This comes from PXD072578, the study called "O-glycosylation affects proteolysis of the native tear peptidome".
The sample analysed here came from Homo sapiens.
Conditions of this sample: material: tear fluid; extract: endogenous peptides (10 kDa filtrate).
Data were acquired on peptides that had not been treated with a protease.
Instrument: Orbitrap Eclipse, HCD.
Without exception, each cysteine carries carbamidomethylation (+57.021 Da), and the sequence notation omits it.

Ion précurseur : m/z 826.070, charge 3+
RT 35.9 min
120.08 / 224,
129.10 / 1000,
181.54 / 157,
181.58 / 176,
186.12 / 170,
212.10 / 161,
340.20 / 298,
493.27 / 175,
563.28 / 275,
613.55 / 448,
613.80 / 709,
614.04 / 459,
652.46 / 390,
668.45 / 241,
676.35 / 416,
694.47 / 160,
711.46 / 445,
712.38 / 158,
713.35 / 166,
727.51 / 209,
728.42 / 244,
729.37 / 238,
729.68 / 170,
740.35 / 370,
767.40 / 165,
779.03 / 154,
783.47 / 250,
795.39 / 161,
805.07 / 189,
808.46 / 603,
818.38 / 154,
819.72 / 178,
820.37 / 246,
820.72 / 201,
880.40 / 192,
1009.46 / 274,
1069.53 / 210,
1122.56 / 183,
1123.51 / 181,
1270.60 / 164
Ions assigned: 493.27 (y4); 880.40 (y8); 1009.46 (y9 +E); 1122.56 (y10 +I); 186.12 (b2 +GK); 740.35 (b8); 129.10 (y1-H2O); 676.35 (b8-CH4SO); 820.37 (b9-NH3); 120.08 (Imm-F)
Likeliest peptide: GKGM(ox)HGGVPGGKQFIENGSEFAQK - 90%
Modifications: oxidation on M4
Elemental formula: C107H166N32O34S
Monoisotopic mass: 2475.1965 Da
Matched intensity: 30%
Protein: Extracellular glycoprotein lacritin (LACRT, Q9GZZ8)
Protein positions: 103-126
Species: Homo sapiens
Measured neutral mass: 2475.188 Da
Residues whose order the peaks leave open: G1-K2, G3-V8, P9-F14, N17-E20, F21-K24